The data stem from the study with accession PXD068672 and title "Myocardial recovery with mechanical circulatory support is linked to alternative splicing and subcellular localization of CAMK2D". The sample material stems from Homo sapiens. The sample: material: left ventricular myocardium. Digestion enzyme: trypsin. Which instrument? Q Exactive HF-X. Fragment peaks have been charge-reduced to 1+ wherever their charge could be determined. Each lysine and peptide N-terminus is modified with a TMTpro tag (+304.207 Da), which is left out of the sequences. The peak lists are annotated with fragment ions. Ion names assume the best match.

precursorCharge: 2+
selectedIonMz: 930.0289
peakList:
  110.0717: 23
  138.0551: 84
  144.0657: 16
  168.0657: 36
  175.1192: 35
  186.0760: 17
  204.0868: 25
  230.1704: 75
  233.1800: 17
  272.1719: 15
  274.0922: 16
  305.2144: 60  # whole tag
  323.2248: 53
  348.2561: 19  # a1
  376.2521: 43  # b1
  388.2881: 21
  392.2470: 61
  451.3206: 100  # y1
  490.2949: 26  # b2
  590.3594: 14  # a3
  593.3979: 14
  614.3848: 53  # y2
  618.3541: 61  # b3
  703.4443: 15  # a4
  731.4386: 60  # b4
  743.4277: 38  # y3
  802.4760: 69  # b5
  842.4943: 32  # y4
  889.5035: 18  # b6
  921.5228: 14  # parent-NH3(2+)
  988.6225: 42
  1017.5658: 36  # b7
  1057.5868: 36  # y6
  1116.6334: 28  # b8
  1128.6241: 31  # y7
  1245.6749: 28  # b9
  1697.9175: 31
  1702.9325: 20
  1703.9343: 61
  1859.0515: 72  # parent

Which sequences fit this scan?
ANQLASQVEYK
Est. probability: 0.99

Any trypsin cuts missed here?
None.

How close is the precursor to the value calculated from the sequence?
The error is -0.7 ppm, given a calculated m/z of 930.0296.

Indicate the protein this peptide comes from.
Nebulin-related-anchoring protein (NRAP, Q86VF7), residues 184 to 194.

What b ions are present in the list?
b1, b2, b3, b4, b5, b6, b7, b8 and b9.